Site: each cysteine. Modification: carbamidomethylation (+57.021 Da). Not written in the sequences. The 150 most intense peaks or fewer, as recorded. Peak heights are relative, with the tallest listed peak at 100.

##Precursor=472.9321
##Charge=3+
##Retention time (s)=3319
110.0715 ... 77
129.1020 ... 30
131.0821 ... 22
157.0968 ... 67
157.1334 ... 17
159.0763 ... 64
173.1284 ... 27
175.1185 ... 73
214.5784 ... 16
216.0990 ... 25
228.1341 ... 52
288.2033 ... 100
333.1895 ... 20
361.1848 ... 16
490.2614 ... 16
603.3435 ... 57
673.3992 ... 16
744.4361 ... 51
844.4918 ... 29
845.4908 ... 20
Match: TGSLSGAVAALKGER
Confidence in the match: good, 90%
Mods: none
Formula: C59H105N19O21
Calculated mass: 1415.7732 Da
Precursor mass error: +0.9 ppm
Share of listed intensity explained: 40%
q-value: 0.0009
Precursor neutral mass: 1415.774 Da
Fragment matches: 131.0821: a2; 159.0763: b2; 175.1185: y1; 216.0990: internal-SGA; 228.1341: internal-GAV; 361.1848: y3; 673.3992: y6; 744.4361: y7

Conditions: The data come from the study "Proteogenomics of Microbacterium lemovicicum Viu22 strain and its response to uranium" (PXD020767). The sample was obtained from Microbacterium sp. LEw-1055. Sample conditions: strain: Viu22. The protease here was trypsin. Instrument = Q Exactive HF.